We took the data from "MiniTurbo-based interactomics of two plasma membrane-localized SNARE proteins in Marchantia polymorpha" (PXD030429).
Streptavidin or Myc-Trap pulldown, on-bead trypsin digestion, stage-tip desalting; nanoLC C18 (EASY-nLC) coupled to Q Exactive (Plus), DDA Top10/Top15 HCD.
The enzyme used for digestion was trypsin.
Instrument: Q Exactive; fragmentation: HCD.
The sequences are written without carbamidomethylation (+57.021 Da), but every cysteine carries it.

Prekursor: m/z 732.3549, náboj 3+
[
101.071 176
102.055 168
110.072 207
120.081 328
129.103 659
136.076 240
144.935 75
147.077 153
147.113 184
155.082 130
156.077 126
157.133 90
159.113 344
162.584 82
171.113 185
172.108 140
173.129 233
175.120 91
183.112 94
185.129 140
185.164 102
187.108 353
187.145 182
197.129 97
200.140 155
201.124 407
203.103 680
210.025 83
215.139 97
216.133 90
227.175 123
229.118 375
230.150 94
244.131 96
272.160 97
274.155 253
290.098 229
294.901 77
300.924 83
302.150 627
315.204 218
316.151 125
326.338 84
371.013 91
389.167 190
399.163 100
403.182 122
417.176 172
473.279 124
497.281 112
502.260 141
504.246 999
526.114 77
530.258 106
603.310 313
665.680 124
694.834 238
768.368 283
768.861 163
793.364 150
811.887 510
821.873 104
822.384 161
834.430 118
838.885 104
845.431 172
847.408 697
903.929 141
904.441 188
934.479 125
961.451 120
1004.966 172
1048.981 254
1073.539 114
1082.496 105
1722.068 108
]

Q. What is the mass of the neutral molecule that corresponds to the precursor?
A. The neutral mass is 2194.043 Da, from (m/z − 1.00728) × 3.

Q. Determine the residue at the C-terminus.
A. Lysine [K].

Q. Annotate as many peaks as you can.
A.
147.113 y1 +K
315.204 y3 +PA
473.279 y5 +AS
1073.539 y10
694.834 y13^2 +AED
768.368 y14^2 +F
811.887 y15^2 +S
847.408 y16^2 +A
961.451 y18^2 +DI
1004.966 y19^2 +S
187.108 b2 +VS
389.167 b4 +SD
502.260 b5 +I
129.103 y1-H2O
200.140 y2-H2O
201.124 y2-NH3
838.885 y16-NH3^2
159.113 a2
272.160 internal IAS
290.098 internal SSD
316.151 internal SDI
403.182 internal SSDI
102.055 immonium E
120.081 immonium F

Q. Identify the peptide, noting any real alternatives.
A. VSSDIASFAEDDSELRASPAK [99%]